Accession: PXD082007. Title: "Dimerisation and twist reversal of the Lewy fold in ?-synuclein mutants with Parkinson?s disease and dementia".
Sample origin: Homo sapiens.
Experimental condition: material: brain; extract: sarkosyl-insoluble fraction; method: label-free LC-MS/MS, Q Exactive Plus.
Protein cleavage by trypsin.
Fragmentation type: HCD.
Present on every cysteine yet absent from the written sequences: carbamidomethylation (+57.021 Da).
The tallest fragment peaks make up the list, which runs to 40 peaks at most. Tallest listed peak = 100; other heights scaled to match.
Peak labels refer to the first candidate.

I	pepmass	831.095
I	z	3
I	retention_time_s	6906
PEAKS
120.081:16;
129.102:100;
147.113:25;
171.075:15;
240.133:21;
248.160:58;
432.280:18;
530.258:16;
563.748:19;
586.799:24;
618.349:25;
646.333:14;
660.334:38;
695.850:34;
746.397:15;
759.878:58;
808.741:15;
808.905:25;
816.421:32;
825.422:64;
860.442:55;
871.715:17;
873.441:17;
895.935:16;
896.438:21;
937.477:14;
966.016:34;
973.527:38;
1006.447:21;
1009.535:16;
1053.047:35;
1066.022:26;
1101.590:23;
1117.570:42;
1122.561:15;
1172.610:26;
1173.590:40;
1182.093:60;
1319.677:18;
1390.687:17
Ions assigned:
147.113 y1 +K
248.160 y2 +T
432.280 y4 +AI
618.349 y6 +GE
746.397 y7 +Q
860.442 y8 +N
973.527 y9 +L
1101.590 y10 +Q
966.016 y18^2
1009.535 y19^2 +S
1053.047 y20^2 +S
1117.570 y21^2 +E
1182.093 y22^2 +E
530.258 b10^2
586.799 b11^2 +L
660.334 b12^2 +F
1390.687 b13 +A
695.850 b13^2
759.878 b14^2 +Q
816.421 b15^2 +L
873.441 b16^2 +N
937.477 b17^2 +Q
1066.022 b20^2 +GEA
1122.561 b21^2 +I
129.102 y1-18
1173.590 y22-17^2
240.133 b2-18
825.422 precursor-17^3
120.081 imm. F
Candidates, best first: {"KEESSPSRSALFAQLNQGEAITK": "99%"}
PTMs: none
Molecular formula: C106H175N31O38
Bond coverage: 17 of 22
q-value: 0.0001
Protein match: Adenylyl cyclase-associated protein 2 (CAP2, P40123)
Protein's organism: Homo sapiens
Observed mass: 2490.263 Da
Order not fixed by the main ion series: P6-A10, G18-E19